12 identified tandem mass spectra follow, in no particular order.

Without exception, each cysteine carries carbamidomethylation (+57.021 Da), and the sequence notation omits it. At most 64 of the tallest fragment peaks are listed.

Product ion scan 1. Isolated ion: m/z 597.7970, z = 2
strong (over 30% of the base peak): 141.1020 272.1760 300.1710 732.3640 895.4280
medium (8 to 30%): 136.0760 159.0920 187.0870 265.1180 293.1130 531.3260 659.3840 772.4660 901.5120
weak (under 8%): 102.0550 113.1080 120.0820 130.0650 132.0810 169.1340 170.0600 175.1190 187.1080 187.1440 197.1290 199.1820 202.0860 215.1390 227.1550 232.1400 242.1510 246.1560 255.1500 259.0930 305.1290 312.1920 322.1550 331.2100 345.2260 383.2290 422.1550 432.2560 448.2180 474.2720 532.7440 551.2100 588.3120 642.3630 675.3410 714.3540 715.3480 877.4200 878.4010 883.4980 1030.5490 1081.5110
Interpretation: LWYGSNEVAR (99%)
Molecular formula: C54H79N15O16
Monoisotopic mass: 1193.5829 Da
Protein: Ecotin family protein (C7S16_2479, A0AAW9CUL8)
Explained peaks:
y1 +R 175.1190
y2 +A 246.1560
y3 +V 345.2260
y4 +E 474.2720
y5 +N 588.3120
y6 +S 675.3410
y7 +G 732.3640
y8 +Y 895.4280
y8 2+ 448.2180
y9 +W 1081.5110
b2 +LW 300.1710
y7-H2O 714.3540
y8-H2O 877.4200
y8-NH3 878.4010
y9-NH3 2+ 532.7440
a2 272.1760
E immonium 102.0550
Y immonium 136.0760
W immonium 159.0920

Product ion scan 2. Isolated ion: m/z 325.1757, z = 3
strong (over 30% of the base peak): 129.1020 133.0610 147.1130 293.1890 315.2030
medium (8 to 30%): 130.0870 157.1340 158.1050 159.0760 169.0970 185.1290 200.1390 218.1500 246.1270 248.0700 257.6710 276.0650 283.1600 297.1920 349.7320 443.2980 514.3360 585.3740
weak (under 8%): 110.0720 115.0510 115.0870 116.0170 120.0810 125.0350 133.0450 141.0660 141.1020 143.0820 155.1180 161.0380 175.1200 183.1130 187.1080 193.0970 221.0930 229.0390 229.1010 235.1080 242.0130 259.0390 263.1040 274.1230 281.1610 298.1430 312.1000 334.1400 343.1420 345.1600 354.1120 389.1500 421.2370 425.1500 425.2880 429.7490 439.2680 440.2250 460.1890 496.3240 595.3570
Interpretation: DCLAAKPAK (99%)
Molecular formula: C41H72N12O13S
Monoisotopic mass: 972.5063 Da
Protein: PsiF repeat family protein (C7S16_1000, A0AAW9CTR3)
Explained peaks:
y1 +K 147.1130
y2 +A 218.1500
y3 +P 315.2030
y3 2+ 158.1050
y4 +K 443.2980
y5 +A 514.3360
y5 2+ 257.6710
y6 +A 585.3740
y6 2+ 293.1890
y7 2+ +L 349.7320
y8 2+ +C 429.7490
b2 +DC 276.0650
b3 +L 389.1500
b4 +A 460.1890
y1-H2O 129.1020
y1-NH3 130.0870
y2-H2O 200.1390
y3-H2O 297.1920
y4-H2O 425.2880
y8-NH3 2+ 421.2370
a2 248.0700
int. AA-CO 115.0870
int. PA-CO 141.1020
int. AA 143.0820
int. LA-CO 157.1340
int. PA 169.0970
int. LA 185.1290
int. CL-CO 246.1270
int. CL 274.1230
int. CLA 345.1600

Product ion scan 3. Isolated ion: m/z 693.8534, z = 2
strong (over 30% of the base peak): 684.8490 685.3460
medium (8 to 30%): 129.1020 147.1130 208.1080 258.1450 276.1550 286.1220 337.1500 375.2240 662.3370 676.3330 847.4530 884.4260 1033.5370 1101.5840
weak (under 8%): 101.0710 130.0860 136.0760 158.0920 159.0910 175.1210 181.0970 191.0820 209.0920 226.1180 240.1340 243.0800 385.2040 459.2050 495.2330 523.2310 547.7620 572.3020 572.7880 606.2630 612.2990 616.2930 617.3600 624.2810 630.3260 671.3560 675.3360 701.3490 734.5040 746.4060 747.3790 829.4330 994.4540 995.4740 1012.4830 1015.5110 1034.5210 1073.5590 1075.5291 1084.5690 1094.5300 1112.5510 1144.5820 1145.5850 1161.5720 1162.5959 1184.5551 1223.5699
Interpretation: QPQWTENKVEK (99%)
Molecular formula: C61H95N17O20
Monoisotopic mass: 1385.6939 Da
Protein: CNP1-like family protein (C7S16_2206, A0AAW9D0C6)
Explained peaks:
y1 +K 147.1130
y2 +E 276.1550
y3 +V 375.2240
y5 +NK 617.3600
y6 +E 746.4060
y7 +T 847.4530
y8 +W 1033.5370
b2 +QP 226.1180
b8 1012.4830
y1-H2O 129.1020
y1-NH3 130.0860
y2-H2O 258.1450
y7-H2O 829.4330
y8-H2O 1015.5110
y9-NH3 2+ 572.7880
b2-H2O 208.1080
b2-NH3 209.0920
b3-NH3 337.1500
b4-NH3 523.2310
b5-NH3 624.2810
b9-NH3 1094.5300
b9-NH3 2+ 547.7620
b10-NH3 1223.5699
a1 101.0710
parent-H2O 2+ 684.8490
parent-NH3 2+ 685.3460
W immonium 159.0910

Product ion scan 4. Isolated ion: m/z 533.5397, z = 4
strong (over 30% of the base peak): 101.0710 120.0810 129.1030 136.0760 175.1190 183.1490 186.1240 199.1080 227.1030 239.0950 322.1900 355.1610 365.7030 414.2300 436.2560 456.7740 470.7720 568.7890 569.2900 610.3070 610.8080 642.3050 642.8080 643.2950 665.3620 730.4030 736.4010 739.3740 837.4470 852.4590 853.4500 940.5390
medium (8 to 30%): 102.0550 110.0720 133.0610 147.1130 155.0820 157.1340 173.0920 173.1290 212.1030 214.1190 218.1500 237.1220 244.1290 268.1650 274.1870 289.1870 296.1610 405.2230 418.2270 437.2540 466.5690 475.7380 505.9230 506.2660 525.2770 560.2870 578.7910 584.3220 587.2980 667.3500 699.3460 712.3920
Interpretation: IAHIHASPIPEQTATQFAAK (99%)
Molecular formula: C96H151N27O28
Monoisotopic mass: 2130.1222 Da
Protein: SnoaL-like domain protein (C7S16_2796, A0AAW9D1E6)
Explained peaks:
y1 +K 147.1130
y2 +A 218.1500
y3 +A 289.1870
y4 +F 436.2560
y6 +TQ 665.3620
y7 +A 736.4010
y8 +T 837.4470
b3 +IAH 322.1900
b7 730.4030
b7 2+ 365.7030
b8 2+ +P 414.2300
b9 +I 940.5390
b9 2+ 470.7720
y1-H2O 129.1030
y11-H2O 2+ 587.2980
b7-H2O 712.3920
b8-H2O 2+ 405.2230
a2 157.1340
int. PEQ 355.1610
Q immonium 101.0710
E immonium 102.0550
H immonium 110.0720
F immonium 120.0810

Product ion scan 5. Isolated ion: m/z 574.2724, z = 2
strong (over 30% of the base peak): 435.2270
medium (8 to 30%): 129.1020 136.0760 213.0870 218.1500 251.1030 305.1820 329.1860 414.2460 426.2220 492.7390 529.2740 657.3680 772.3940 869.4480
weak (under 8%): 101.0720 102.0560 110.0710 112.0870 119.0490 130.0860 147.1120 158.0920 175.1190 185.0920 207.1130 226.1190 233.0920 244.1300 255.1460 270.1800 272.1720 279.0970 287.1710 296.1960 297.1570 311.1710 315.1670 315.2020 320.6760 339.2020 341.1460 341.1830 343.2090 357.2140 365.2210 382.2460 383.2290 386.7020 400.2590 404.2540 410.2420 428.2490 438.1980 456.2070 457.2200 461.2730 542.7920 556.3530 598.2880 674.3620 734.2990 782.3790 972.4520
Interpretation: YDPDKDAAPR (99%)
Molecular formula: C49H74N14O18
Monoisotopic mass: 1146.5306 Da
Protein: Succinate dehydrogenase iron-sulfur subunit (C7S16_6537, A0AAW9CNR6)
Explained peaks:
y1 +R 175.1190
y2 +P 272.1720
y3 +A 343.2090
y4 +A 414.2460
y5 +D 529.2740
y6 +K 657.3680
y6 2+ 329.1860
y7 +D 772.3940
y7 2+ 386.7020
y8 +P 869.4480
y8 2+ 435.2270
y9 2+ +D 492.7390
b2 +YD 279.0970
b6 734.2990
y1-NH3 158.0920
y2-NH3 255.1460
y6-NH3 2+ 320.6760
y8-H2O 2+ 426.2220
a2 251.1030
int. DP-CO 185.0920
int. DP 213.0870
int. DK 244.1300
int. KDA 315.1670
int. PDK 341.1830
int. DPDK 456.2070
R-NH3 immonium 112.0870
Y immonium 136.0760

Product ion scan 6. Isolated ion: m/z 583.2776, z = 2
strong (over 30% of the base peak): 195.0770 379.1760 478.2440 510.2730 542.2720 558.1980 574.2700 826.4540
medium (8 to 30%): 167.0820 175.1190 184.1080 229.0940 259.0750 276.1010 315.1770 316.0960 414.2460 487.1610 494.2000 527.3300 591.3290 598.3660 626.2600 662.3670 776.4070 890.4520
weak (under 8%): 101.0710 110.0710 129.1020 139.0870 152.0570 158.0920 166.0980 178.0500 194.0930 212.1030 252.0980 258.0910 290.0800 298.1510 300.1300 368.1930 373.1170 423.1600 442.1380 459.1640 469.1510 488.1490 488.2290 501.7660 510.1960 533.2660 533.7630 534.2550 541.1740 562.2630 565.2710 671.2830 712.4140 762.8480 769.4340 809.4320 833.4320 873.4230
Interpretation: QM(ox)GGNAIVGM(ox)R (99%)
Molecular formula: C45H80N16O16S2
Monoisotopic mass: 1164.5380 Da
Protein: UPF0145 protein BTH_I2656 (BTH_I2656, Q2SV78)
Explained peaks:
y1 +R 175.1190
y3 +GM(ox) 379.1760
y4 +V 478.2440
y5 +I 591.3290
y6 +A 662.3670
y7 +N 776.4070
y8 +G 833.4320
y9 +G 890.4520
b2 +QM(ox) 276.1010
y1-NH3 158.0920
y3-CH4SO 315.1770
y4-CH4SO 414.2460
y5-CH4SO 527.3300
y6-CH4SO 598.3660
y7-CH4SO 712.4140
y8-CH4SO 769.4340
y9-CH4SO 826.4540
y9-NH3 873.4230
b2-CH4SO 212.1030
b2-H2O 258.0910
b2-NH3 259.0750
b3-NH3 316.0960
b4-NH3 373.1170
b5-NH3 487.1610
b6-NH3 558.1980
b7-NH3 671.2830
a1 101.0710
parent-H2O 2+ 574.2700
int. GGN 229.0940
int. GGNA 300.1300

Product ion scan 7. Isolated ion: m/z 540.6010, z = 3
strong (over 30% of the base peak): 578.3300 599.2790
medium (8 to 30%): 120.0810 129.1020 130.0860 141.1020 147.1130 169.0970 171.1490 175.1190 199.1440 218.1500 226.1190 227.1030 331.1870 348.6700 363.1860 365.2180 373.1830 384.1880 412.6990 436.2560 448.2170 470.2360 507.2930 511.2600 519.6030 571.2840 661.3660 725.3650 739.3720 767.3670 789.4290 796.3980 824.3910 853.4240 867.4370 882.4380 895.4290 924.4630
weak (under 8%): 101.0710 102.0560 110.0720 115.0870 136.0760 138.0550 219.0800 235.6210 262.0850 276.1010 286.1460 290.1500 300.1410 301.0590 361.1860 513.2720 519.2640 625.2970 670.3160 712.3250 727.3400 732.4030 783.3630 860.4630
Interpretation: SREPEPAGAM(ox)AAAFAK (99%)
Molecular formula: C69H110N20O23S
Monoisotopic mass: 1618.7773 Da
Protein: Tex-like N-terminal domain protein (C7S16_0905, A0AAW9CWN4)
Explained peaks:
y1 +K 147.1130
y2 +A 218.1500
y3 +F 365.2180
y4 +A 436.2560
y5 +A 507.2930
y6 +A 578.3300
y7 +M(ox) 725.3650
y7 2+ 363.1860
y8 +A 796.3980
y9 +G 853.4240
y10 +A 924.4630
y11 2+ +P 511.2600
b3 +SRE 373.1830
b4 +P 470.2360
b4 2+ 235.6210
b5 +E 599.2790
b5 2+ 300.1410
b6 2+ +P 348.6700
b7 +A 767.3670
b7 2+ 384.1880
b8 +G 824.3910
b8 2+ 412.6990
b9 +A 895.4290
b9 2+ 448.2170
y1-H2O 129.1020
y1-NH3 130.0860
y7-CH4SO 661.3660
y7-CH4SO 2+ 331.1870
y8-CH4SO 732.4030
y9-CH4SO 789.4290
y10-CH4SO 860.4630
a5 571.2840
a7 739.3720
a9 867.4370
parent-CH4SO 3+ 519.2640
int. PA-CO 141.1020
int. PA 169.0970
int. AM(ox) 219.0800
int. PAG 226.1190
int. EP 227.1030
int. GAM(ox) 276.1010
int. AAF 290.1500
int. AAAF 361.1860
E immonium 102.0560
F immonium 120.0810
parent-CH4SO 3+ iso1 519.6030

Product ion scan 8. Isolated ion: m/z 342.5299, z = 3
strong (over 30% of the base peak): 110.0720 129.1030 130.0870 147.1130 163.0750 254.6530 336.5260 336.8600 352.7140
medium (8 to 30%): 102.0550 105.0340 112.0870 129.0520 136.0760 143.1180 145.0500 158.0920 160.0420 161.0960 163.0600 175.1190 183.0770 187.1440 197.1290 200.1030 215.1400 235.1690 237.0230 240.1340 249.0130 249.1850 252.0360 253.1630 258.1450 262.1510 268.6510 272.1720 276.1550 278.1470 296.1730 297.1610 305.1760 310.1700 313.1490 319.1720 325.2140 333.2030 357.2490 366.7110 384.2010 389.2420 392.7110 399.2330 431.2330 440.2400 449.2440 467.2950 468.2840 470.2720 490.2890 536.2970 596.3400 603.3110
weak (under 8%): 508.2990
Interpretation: IREHTLEK (98%)
Molecular formula: C44H76N14O14
Monoisotopic mass: 1024.5665 Da
Protein: Threonine--tRNA ligase (thrS, Q2SVD8)
Explained peaks:
y1 +K 147.1130
y2 +E 276.1550
y3 +L 389.2420
y4 +T 490.2890
b3 +IRE 399.2330
b4 +H 536.2970
b4 2+ 268.6510
b5 2+ +T 319.1720
b7 2+ +LE 440.2400
y1-H2O 129.1030
y1-NH3 130.0870
y2-H2O 258.1450
y5-H2O 2+ 305.1760
b2-NH3 253.1630
b5-H2O 2+ 310.1700
b6-H2O 2+ 366.7110
b7-H2O 2+ 431.2330
a4 508.2990
parent-H2O 3+ 336.5260
parent-NH3 3+ 336.8600
E immonium 102.0550
H immonium 110.0720
R-NH3 immonium 112.0870

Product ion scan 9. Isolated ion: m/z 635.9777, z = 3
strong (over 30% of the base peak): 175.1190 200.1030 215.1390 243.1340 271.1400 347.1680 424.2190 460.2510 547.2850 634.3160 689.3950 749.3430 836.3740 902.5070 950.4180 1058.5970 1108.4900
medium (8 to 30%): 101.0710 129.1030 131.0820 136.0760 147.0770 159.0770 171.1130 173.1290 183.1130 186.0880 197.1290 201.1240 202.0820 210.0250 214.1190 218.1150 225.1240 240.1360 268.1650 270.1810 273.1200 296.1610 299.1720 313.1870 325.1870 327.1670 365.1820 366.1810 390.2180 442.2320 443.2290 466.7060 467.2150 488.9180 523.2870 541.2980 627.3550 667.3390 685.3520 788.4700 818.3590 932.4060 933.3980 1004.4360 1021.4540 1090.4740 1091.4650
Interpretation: EIAQVGSISANSDSSIGDR (99%)
Molecular formula: C76H128N24O33
Monoisotopic mass: 1904.9076 Da
Protein: Chaperonin GroEL (groEL, P58723)
Explained peaks:
y1 +R 175.1190
y3 +GD 347.1680
y4 +I 460.2510
y5 +S 547.2850
y6 +S 634.3160
y7 +D 749.3430
y8 +S 836.3740
y9 +N 950.4180
y10 +A 1021.4540
y11 +S 1108.4900
b2 +EI 243.1340
b4 +AQ 442.2320
b5 +V 541.2980
b7 +GS 685.3520
y2-NH3 273.1200
y4-NH3 443.2290
y8-H2O 818.3590
y9-H2O 932.4060
y9-NH3 933.3980
y9-H2O 2+ 466.7060
y10-NH3 1004.4360
y11-H2O 1090.4740
y11-NH3 1091.4650
b2-H2O 225.1240
b3-H2O 296.1610
b4-H2O 424.2190
b5-H2O 523.2870
b7-H2O 667.3390
a2 215.1390
int. SA-CO 131.0820
int. SA 159.0770
int. IG 171.1130
int. SI-CO 173.1290
int. SI-H2O 183.1130
int. AN 186.0880
int. AQ 200.1030
int. SI 201.1240
int. NS 202.0820
int. AQV 299.1720
int. IAQ 313.1870
Q immonium 101.0710

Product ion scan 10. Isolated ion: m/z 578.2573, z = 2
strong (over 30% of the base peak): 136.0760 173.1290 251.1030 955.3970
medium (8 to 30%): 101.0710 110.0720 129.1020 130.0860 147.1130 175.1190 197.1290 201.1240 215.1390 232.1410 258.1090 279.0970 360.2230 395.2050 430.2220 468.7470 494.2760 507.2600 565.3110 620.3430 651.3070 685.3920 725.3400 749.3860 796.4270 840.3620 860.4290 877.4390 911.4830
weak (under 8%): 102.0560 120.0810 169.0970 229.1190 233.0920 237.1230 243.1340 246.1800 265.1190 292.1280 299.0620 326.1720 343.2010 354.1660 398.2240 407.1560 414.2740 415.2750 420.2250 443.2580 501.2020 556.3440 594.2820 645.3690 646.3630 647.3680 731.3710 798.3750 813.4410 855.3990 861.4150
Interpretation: SLDDCAVYGR (99%)
Molecular formula: C47H74N14O18S
Monoisotopic mass: 1154.5026 Da
Protein: 4-hydroxy-tetrahydrodipicolinate reductase (dapB, Q2SZ94)
Explained peaks:
y1 +R 175.1190
y2 +G 232.1410
y3 +Y 395.2050
y4 +V 494.2760
y5 +A 565.3110
y6 +C 725.3400
y7 +D 840.3620
y8 +D 955.3970
b2 +SL 201.1240
a2 173.1290
Y immonium 136.0760

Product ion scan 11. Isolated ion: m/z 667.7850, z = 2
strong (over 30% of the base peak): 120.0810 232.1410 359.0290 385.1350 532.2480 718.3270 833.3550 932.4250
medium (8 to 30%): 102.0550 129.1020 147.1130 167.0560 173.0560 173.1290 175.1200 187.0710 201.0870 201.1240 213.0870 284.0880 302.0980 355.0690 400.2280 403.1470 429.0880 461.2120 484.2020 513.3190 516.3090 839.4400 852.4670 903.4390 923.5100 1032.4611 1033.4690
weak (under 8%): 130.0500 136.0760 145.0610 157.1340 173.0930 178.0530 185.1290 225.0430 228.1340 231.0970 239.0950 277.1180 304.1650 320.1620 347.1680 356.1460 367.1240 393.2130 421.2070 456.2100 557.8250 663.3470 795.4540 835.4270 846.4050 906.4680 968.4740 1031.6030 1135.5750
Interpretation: DGETVDWANDGR (99%)
Molecular formula: C54H79N17O23
Monoisotopic mass: 1333.5535 Da
Protein: Surface antigen domain-containing protein (C7S16_0296, A0AAW9CUY1)
Explained peaks:
y1 +R 175.1200
y2 +G 232.1410
y3 +D 347.1680
y4 +N 461.2120
y5 +A 532.2480
y6 +W 718.3270
y7 +D 833.3550
y8 +V 932.4250
y9 +T 1033.4690
b2 +DG 173.0560
b3 +E 302.0980
b4 +T 403.1470
b3-H2O 284.0880
b4-H2O 385.1350
b5-H2O 484.2020
a2 145.0610
int. TV-CO 173.1290
int. GE 187.0710
int. TV 201.1240
int. ET-H2O 213.0870
int. ET 231.0970
E immonium 102.0550

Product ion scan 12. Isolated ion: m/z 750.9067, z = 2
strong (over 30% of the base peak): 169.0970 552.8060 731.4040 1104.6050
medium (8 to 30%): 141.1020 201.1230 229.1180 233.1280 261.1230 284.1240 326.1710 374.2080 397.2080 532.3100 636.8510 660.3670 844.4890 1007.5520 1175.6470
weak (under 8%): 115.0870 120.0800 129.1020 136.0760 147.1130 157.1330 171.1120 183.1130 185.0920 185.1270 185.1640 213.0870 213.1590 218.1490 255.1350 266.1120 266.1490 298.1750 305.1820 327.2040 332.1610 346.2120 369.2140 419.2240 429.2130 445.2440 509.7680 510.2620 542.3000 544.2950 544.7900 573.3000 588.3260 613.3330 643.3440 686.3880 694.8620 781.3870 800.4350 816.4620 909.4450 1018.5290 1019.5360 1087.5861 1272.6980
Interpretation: IDPAPYIAQLNSAK (99%)
Molecular formula: C68H109N17O21
Monoisotopic mass: 1499.7984 Da
Protein: Efflux transporter, RND family, MFP subunit (C7S16_2767, A0AAW9CZ21)
Explained peaks:
y1 +K 147.1130
y2 +A 218.1490
y3 +S 305.1820
y4 +N 419.2240
y5 +L 532.3100
y6 +Q 660.3670
y7 +A 731.4040
y8 +I 844.4890
y9 +Y 1007.5520
y10 +P 1104.6050
y10 2+ 552.8060
y11 +A 1175.6470
y11 2+ 588.3260
y12 +P 1272.6980
y12 2+ 636.8510
b2 +ID 229.1180
b3 +P 326.1710
b4 +A 397.2080
y1-H2O 129.1020
y6-NH3 643.3440
y10-NH3 1087.5861
y10-NH3 2+ 544.2950
a2 201.1230
a3 298.1750
a4 369.2140
int. PA-CO 141.1020
int. IA-CO 157.1330
int. PA 169.0970
int. DP-CO 185.0920
int. IA 185.1270
int. DP 213.0870
int. PY-CO 233.1280
int. PY 261.1230
int. PAP 266.1490
int. DPA 284.1240
int. APY 332.1610
int. PYI 374.2080
int. PAPY 429.2130
int. APYI 445.2440
int. PAPYI 542.3000
int. PYIAQ 573.3000
int. PAPYIA 613.3330
int. PYIAQL 686.3880
Y immonium 136.0760

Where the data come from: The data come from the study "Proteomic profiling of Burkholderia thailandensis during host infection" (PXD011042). Species in the dataset: Homo sapiens and Burkholderia thailandensis. The study applies BONCAT labelling (azidonorleucine incorporated through an engineered methionyl-tRNA synthetase, then biotin click chemistry and streptavidin enrichment) to Burkholderia thailandensis. It profiles the bacterial proteome during infection of A549 human lung epithelial cells and compares it with bacterial monoculture in LB. Input lysates and enriched eluates were analysed, with three biological replicates per condition for the quantitative comparison. The proteins were cleaved with trypsin. The peptides were measured on Q Exactive.